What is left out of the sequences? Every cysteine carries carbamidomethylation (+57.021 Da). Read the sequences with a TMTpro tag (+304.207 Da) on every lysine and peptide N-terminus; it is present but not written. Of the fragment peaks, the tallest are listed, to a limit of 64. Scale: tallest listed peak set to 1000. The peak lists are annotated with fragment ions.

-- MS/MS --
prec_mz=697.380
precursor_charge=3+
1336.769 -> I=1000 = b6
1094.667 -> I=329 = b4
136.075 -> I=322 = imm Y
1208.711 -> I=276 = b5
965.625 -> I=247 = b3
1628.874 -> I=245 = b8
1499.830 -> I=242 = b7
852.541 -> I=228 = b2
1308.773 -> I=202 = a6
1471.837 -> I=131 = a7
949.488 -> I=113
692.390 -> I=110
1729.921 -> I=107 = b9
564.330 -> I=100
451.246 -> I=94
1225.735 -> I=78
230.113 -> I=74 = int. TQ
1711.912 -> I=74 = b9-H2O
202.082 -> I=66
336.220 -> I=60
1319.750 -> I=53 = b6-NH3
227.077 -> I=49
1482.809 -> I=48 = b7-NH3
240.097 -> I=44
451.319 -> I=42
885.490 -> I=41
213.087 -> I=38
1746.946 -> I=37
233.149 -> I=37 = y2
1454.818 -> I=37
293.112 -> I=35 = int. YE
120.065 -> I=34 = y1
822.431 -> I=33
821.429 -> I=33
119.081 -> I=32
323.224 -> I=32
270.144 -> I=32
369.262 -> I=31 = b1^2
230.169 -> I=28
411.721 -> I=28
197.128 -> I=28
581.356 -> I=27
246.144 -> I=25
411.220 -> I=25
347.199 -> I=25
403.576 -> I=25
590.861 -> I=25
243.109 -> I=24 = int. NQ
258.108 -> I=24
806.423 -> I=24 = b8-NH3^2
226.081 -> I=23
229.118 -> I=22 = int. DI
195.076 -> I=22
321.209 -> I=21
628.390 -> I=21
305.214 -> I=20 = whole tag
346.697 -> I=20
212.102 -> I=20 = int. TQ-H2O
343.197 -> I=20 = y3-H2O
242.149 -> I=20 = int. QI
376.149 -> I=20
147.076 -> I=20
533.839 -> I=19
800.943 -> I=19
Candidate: KDIENQYETQIT
Assignment confidence: 99%
Also possible: nothing close
Mods: only the fixed ones | Elemental formula: C79[13C]14H150N18[15N]4O31 | Monoisotopic mass: 2089.1188 Da | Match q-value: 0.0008 | Protein match: Keratin, type I cytoskeletal 9 (KRT9, P35527) | Location: 339-350 | Taxon: Homo sapiens | Termini: one end was not made by the enzyme | Order taken from the database: none

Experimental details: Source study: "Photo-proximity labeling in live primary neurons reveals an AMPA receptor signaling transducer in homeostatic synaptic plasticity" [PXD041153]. The sample originates from Rattus norvegicus. Photo-proximity labeling with antibody-conjugated flavin photocatalysts was used in live primary rat neurons to biotinylate and recover proteins near the GluA1 subunit of AMPA receptors. Enriched proteins were quantified by TMT multiplexed proteomics to find interactors, leading to a calcium sensor involved in homeostatic plasticity. The sample: material: primary neurons. The digestion used trypsin. Recorded on Orbitrap Exploris 480. The peak lists were processed by MaxQuant, which moves fragments of known charge to their 1+ m/z.